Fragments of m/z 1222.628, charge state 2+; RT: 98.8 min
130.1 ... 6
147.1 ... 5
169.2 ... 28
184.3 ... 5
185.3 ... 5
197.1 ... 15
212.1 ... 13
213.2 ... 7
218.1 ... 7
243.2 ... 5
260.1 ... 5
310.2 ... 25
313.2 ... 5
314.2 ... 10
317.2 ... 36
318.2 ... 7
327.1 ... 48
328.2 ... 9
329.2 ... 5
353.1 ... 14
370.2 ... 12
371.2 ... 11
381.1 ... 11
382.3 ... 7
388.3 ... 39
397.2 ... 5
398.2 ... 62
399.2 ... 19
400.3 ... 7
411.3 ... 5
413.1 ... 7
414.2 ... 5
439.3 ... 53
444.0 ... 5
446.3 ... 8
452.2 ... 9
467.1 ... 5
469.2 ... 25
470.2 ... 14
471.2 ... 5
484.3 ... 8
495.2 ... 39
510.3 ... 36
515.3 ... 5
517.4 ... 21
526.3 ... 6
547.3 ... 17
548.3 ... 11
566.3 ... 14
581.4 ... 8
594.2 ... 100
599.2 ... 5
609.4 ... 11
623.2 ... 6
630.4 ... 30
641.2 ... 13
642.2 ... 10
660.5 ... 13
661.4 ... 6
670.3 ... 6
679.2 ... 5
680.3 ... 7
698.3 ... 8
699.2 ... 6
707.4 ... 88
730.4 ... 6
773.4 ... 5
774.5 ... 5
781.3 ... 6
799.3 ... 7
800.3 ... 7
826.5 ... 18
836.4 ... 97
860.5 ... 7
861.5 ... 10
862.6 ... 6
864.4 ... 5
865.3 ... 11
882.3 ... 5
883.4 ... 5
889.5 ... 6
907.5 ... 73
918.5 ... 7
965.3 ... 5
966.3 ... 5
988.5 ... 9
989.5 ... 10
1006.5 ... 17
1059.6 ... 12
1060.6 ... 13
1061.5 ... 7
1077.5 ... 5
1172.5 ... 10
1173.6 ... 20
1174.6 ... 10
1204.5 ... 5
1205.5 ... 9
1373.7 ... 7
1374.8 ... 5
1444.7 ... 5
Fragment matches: y1 147.1, y2 260.1, y3 317.2, y4 446.3, y5 547.3, y6 660.5, y7 773.4, y8 860.5, y10 1059.6, b2 212.1, b3 327.1, b4 398.2, b5 469.2, b6 526.3, b7 641.2, b8 698.3, b9 799.3, b13 1173.6, y1-NH3 130.1, y2-NH3 243.2, b3-NH3 310.2, b4-NH3 381.1, b5-NH3 452.2, b8-H2O 680.3, b9-H2O 781.3, b10-H2O 882.3, b10-NH3 883.4, a2 184.3, a4 370.2, a8 670.3, y9 or y20++ 988.5, b4 13C 399.2, y6 13C 661.4, b13 13C 1174.6
ID: (+26)-ANDAAGDGTTTATVLAQSIITEGLK (prob. 0.90)
Mods: an acetaldehyde adduct on the N-terminus
Explained intensity: 31%
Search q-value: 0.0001
Measured neutral mass: 2443.241 Da

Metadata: Sample details: organism: Salmonella enterica serovar Typhimurium; material: cells; medium: M9CA medium with glucose. Protein cleavage by trypsin. The experiment used Orbitrap Fusion Lumos as its mass spectrometer. Low-resolution MS/MS; allow 0.5 m/z on fragment masses.